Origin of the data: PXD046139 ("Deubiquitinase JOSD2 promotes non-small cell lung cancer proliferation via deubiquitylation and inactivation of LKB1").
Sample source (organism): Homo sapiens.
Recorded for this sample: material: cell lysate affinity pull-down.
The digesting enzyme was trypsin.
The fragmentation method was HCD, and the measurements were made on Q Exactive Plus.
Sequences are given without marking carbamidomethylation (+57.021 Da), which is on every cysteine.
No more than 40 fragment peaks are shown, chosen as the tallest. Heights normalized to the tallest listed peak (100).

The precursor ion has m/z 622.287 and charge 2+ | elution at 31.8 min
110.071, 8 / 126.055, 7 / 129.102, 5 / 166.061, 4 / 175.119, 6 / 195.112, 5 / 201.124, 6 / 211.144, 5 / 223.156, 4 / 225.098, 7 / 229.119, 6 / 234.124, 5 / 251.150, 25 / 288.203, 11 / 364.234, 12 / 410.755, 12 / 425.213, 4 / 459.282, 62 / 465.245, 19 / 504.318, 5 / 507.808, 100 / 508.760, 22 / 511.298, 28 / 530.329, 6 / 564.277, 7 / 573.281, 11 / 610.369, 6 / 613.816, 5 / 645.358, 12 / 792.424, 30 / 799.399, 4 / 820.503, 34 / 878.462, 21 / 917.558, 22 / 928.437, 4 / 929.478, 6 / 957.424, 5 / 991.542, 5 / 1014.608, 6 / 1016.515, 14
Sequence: SPMEFVEYNK
Assignment confidence: 60%
Neutral mass: 1242.559 Da
Peak identities: 129.10 y1-H2O; 799.40 y6; 928.44 y7